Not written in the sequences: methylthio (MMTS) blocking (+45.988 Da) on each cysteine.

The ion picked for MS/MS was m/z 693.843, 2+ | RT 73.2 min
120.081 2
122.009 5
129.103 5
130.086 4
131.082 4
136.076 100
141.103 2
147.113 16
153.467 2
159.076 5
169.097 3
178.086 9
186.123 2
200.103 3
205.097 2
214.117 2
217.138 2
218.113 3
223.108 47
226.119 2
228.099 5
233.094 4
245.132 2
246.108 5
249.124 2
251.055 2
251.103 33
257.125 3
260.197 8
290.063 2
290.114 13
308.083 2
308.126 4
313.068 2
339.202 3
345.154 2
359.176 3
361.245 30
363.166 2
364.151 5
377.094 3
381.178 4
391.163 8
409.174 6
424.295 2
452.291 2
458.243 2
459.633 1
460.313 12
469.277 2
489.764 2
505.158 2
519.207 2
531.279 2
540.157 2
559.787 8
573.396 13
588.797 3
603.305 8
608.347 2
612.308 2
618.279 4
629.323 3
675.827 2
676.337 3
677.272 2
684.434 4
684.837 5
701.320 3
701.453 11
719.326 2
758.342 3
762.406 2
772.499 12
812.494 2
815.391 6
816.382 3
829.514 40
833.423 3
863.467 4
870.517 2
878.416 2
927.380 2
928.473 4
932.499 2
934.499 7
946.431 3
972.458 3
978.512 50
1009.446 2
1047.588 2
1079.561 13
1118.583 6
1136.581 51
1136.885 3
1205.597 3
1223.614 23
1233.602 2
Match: YSGTCGAQLVTLK
Probability correct: 99%
Bond coverage: 12 of 12 | From protein: Lysosome-associated membrane glycoprotein 1 (Lamp1, P14562) | Location: 256-268 | Species: Rattus norvegicus | Neutral mass: 1385.671 Da
Fragment matches: y1-H2O (129.103); y1-NH3 (130.086); internal-GT-CO (131.082); imm. Y (136.076); y1 (147.113); internal-GT (159.076); internal-AQ (200.103); a2 (223.108); internal-SGT-H2O (228.099); b2-H2O (233.094); internal-SGT (246.108); b2 (251.103); internal-GAQ (257.125); y2 (260.197); b3-H2O (290.114); b3 (308.126); y3 (361.245); a4 (381.178); b4-H2O (391.163); b4 (409.174); y4 (460.313); y9++ (489.764); y10-H2O++ (531.279); b5-H2O (540.157); y11-H2O++ (559.787); y5 (573.396); y12-H2O++ (603.305); y12++ (612.308); y6-NH3 (684.434); p-H2O++ (684.837); y6 (701.453); y7 (772.499); y8-NH3 (812.494); y8 (829.514); y9 (978.512); y10 (1079.561); y11 (1136.581); y12-H2O (1205.597); y12 (1223.614)
Probably mixed in: IMNVIGEPIDER, charge 2, m/z 693.36; its peaks: b2 (245.132); b3 (359.176); b4 (458.243); y5 (629.323); y7 (815.391); y8 (928.473)

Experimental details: Taxonomy: Rattus norvegicus. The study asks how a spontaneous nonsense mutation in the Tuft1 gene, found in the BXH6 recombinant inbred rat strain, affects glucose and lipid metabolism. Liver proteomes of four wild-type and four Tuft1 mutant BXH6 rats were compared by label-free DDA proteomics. Experimental condition: strain: BXH6 recombinant inbred; material: liver; genotype: wild type. Proteins were digested with trypsin. Acquired on Orbitrap Exploris 480 with HCD.